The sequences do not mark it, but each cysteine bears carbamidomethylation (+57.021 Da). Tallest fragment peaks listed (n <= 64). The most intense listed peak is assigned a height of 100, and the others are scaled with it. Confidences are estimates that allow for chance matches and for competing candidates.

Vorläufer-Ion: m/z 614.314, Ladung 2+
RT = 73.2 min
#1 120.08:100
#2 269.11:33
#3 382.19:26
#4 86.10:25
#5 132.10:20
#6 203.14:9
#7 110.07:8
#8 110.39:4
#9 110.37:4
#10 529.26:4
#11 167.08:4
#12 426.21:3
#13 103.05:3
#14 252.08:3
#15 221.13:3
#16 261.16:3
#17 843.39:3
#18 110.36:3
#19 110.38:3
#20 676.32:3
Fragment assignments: 86.10 is immonium L/I; 110.07 is immonium H; 120.08 is immonium F; 132.10 is y1; 203.14 is y2; 261.16 is IF internal; 269.11 is b2; 382.19 is b3; 529.26 is b4; 676.32 is b5
Proposed peptide: MHIFFTTFAL, probability 99%
Chemical formula: C61H86N12O13S; Calculated monoisotopic mass: 1226.6158 Da; Cleavages seen: 6 of 9; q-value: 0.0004; Protein: Fibulin-2 (FBLN2, P98095); Location: 1175-1184; Species: Homo sapiens; Residues whose order the peaks leave open: M1-H2, T6-F8

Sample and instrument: The biological source of the sample is Homo sapiens. The sample: material: skin, inner arm (sun-protected). The enzyme used for digestion was trypsin. The data come from LTQ Orbitrap Velos.